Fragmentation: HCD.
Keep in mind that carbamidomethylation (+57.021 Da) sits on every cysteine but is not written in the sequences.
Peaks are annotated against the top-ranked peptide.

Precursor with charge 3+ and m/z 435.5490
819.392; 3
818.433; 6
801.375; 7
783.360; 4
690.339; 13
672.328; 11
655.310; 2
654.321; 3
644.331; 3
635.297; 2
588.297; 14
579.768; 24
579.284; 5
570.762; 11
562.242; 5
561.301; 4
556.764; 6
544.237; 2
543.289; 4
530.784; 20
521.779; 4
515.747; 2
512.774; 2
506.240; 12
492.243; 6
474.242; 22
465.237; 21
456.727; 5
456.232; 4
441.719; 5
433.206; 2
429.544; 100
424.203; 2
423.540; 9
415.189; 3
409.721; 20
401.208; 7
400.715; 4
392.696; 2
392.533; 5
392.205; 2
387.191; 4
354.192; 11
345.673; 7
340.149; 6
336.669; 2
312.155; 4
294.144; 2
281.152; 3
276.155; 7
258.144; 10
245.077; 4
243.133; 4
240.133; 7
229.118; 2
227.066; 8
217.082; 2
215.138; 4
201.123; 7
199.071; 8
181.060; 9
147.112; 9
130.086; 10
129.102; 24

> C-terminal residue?
Lysine, written K.

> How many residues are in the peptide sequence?
A total of 10 residues.

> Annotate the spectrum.
y1-18 = 129.102, y1-17 = 130.086, y1 = 147.112, int(DL-28) = 201.123, int(LE-28) = 215.138, a2 = 217.082, b2-18 = 227.066, int(DL) = 229.118, int(LE) = 243.133, b2 = 245.077, y2-18 = 258.144, y2 = 276.155, y4(2+) = 281.152, y5-18(2+) = 336.669, b3-18 = 340.149, y5(2+) = 345.673, y8(3+) = 354.192, y9(3+) = 392.533, y6-18(2+) = 400.715, y6-17(2+) = 401.208, y6(2+) = 409.721, precursor-18(3+) = 429.544, b7-18(2+) = 441.719, y7-18(2+) = 465.237, y7(2+) = 474.242, b8-18(2+) = 506.240, y8-18(2+) = 521.779, y8(2+) = 530.784, y4-18 = 543.289, int(EREE) = 544.237, y4 = 561.301, b9-18(2+) = 570.762, b9(2+) = 579.768, y9(2+) = 588.297, y5-18 = 672.328, y5 = 690.339, y6 = 818.433

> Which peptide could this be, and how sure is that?
* EDLEKEREEK | 99%